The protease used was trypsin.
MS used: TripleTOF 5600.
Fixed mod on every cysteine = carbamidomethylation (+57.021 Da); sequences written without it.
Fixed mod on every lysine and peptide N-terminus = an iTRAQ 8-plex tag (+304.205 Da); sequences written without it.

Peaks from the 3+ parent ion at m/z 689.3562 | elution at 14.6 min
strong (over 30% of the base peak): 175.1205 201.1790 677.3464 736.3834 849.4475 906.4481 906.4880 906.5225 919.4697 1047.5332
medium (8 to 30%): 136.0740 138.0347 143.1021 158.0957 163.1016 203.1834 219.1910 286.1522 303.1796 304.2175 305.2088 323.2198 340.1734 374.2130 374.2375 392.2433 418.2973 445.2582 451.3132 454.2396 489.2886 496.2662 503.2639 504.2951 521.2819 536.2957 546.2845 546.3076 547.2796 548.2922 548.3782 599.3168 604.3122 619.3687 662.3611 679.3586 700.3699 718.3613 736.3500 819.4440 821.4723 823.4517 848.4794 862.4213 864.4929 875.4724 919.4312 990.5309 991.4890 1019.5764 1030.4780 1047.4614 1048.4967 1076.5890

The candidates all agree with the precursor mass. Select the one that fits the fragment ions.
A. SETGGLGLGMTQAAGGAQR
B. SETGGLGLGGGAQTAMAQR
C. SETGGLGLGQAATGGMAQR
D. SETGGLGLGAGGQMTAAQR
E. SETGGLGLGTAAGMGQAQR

D
The b and y ions that match come to 11 for A, 12 for B, 12 for C, 16 for D and 11 for E.

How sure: very high
Ion assignments:
mz,ion
175.1205,y1
286.1522,y2-NH3
303.1796,y2
374.2130,y3
392.2433,b1
445.2582,y4
521.2819,b2
546.3076,y5
677.3464,y6
679.3586,b4
718.3613,b5-H2O
736.3834,b5
821.4723,a6
849.4475,b6
862.4213,y8
906.4880,b7
919.4312,y9
1019.5764,b8
1030.4780,y11-NH3
1076.5890,b9